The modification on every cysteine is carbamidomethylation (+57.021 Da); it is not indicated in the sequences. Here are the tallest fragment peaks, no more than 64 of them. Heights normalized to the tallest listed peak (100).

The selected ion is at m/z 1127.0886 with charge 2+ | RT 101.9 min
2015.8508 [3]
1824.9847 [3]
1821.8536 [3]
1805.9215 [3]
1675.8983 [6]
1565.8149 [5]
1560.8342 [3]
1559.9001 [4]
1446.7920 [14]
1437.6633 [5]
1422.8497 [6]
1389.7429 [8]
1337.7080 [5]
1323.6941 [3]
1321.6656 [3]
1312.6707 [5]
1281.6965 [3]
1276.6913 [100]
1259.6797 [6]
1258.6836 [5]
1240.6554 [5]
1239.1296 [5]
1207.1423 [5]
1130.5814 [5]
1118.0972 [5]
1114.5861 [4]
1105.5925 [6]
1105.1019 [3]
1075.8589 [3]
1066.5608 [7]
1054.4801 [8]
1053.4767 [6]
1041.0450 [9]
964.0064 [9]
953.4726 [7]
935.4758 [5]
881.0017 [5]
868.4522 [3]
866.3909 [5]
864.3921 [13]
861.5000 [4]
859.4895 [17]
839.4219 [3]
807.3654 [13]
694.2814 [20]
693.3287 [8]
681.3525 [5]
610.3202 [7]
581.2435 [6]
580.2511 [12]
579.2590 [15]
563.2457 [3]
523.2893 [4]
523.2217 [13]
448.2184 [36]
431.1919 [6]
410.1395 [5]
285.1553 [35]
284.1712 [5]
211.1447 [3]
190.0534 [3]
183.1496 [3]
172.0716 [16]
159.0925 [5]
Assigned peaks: y12 at 1276.6913; b3 at 448.2184; b2 at 285.1553; b5 at 694.2814; b1 at 172.0716; b4 at 579.2590; y14 at 1446.7920; b7 at 864.3921; b6 at 807.3654; internal-IYMD at 523.2217; y9 at 953.4726; y5 at 610.3202; y10 at 1066.5608; y12-NH3 at 1259.6797; b3-NH3 at 431.1919; y6 at 681.3525; y12-H2O at 1258.6836; parent-H2O++ at 1118.0972; internal-YMD at 410.1395; y9-H2O at 935.4758; y4 at 523.2893; y15 at 1559.9001; y8 at 839.4219; internal-IP at 211.1447; y17 at 1805.9215; internal-IP-CO at 183.1496
Match: [Carbamyl]-QIYMDLGIPILNSAASYNVK
Confidence: 0.99
Formula: C101H161N25O31S
Monoisotopic mass: 2252.1511 Da
Precursor mass error: +5.1 ppm
Matched intensity: 64%
From protein: AT-rich interactive domain-containing protein 4A (ARID4A, P29374)
Position in protein: 367-386
Protein's organism: Homo sapiens

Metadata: The sample was sourced from Homo sapiens. The sample was digested using trypsin. Peptides were fragmented with HCD.